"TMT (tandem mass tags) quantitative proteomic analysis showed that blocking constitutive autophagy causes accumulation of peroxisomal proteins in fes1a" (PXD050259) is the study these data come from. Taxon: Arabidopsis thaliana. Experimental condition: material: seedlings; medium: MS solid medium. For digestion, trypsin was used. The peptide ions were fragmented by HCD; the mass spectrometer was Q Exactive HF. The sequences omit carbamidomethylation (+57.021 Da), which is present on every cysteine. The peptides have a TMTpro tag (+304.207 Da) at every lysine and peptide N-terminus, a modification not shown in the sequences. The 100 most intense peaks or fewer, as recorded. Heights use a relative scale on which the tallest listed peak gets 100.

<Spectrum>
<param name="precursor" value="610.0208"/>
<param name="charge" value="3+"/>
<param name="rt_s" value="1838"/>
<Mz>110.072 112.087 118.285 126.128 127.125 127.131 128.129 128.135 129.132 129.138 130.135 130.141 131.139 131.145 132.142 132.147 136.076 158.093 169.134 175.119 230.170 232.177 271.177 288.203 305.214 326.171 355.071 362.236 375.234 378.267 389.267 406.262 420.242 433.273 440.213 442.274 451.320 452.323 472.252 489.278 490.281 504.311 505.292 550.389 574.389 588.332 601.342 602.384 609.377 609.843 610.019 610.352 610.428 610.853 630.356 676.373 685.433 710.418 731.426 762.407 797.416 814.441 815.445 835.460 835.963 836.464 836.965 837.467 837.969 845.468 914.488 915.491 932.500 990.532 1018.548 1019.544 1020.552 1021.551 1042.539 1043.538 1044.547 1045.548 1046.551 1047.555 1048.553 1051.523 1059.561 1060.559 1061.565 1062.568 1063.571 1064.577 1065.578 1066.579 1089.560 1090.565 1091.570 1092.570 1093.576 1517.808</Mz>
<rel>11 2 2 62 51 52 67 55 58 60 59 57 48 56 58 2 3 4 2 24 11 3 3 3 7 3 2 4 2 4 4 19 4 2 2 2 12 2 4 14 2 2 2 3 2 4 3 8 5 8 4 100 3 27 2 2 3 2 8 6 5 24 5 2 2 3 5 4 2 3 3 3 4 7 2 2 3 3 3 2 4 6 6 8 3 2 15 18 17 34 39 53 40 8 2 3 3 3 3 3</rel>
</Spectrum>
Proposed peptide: AEVSSGTDIGKR (prob. 60%) or GATTGEEKSALR (prob. 5%)
The evidence is split between these peptides.
Measured neutral mass: 1827.041 Da
Marked peaks, assuming the first:
reporter ion: 128.129
reporter ion: 126.128
reporter ion: 129.138
reporter ion: 130.135
reporter ion: 129.132
reporter ion: 132.142
reporter ion: 130.141
reporter ion: 131.145
reporter ion: 128.135
reporter ion: 127.131
reporter ion: 127.125
reporter ion: 131.139
y1: 175.119
intact tag: 305.214
y1-17: 158.093
y4^2: 389.267
parent^3: 610.019
imm R-17: 112.087
b8: 1051.523
b2: 505.292
reporter ion: 132.147
Apparently also in the isolation window: TPVENSLR (2+, m/z 610.35): y2 288.203, y3 375.234, y4 489.278, b3 602.384, b4 731.426, y7 814.441, b5 845.468, b6 932.500